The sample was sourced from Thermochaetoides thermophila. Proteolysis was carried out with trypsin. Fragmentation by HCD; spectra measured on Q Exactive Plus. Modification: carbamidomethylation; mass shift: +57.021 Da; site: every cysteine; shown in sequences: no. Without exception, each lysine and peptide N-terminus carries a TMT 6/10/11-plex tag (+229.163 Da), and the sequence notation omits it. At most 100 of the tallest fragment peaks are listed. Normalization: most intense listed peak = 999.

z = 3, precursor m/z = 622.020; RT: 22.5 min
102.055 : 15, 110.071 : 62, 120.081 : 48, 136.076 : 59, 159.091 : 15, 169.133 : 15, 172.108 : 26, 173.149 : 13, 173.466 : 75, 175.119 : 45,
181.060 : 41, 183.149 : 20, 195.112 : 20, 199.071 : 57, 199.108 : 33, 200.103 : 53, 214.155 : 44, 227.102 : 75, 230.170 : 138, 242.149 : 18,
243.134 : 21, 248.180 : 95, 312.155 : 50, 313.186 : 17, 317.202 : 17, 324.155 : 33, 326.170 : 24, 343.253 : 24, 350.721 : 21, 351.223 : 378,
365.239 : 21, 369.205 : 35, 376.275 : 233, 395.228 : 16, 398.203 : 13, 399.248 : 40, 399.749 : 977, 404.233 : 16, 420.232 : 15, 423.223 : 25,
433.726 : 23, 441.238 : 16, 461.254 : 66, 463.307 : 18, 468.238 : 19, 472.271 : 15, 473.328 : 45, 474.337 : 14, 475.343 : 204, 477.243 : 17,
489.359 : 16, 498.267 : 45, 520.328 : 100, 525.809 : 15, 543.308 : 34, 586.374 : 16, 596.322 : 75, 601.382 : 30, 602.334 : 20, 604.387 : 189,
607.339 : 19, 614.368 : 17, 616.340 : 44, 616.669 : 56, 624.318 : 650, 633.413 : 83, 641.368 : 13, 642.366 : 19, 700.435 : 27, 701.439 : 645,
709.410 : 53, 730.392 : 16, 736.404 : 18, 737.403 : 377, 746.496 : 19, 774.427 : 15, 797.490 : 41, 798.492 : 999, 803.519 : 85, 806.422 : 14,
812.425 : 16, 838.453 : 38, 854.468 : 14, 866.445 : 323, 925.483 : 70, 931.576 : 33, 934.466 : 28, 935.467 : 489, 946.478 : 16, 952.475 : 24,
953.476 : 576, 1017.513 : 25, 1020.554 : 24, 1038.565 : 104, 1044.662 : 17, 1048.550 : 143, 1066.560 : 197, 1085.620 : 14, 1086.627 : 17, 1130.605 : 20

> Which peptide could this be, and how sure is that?
SSGYIESLPPEVK - 99%

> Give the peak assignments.
798.492 is y5+, 399.749 is y5++, 624.318 is b4+, 701.439 is y4+, 953.476 is b7+, 935.467 is b7-H2O+, 351.223 is y4++, 737.403 is b5+, 866.445 is b6+, 376.275 is y1+, 475.343 is y2+, 1066.560 is b8+, 604.387 is y3+, 1048.550 is b8-H2O+, 230.170 is intact tag, 1038.565 is a8+, 596.322 is a4+, 227.102 is int PE, 925.483 is a7+, 461.254 is b3+, 136.076 is immonium Y, 616.669 is parent-NH3+++ M+1, 709.410 is a5+, 616.340 is parent-NH3+++, 838.453 is a6+, 199.108 is int PE-CO, 324.155 is int PPE, 423.223 is int PPEV, 326.170 is int PEV, 243.134 is int IE, 195.112 is int PP, 317.202 is b1+, 586.374 is y3-H2O+, 404.233 is b2+, 395.228 is int SLPP, 774.427 is y12++, 102.055 is immonium E

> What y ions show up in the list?
y1, y2, y3, y4, y5 and y12.

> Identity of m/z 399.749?
Identity of m/z 399.749: y5++ - the last 5 residues (PPEVK), charge 2+.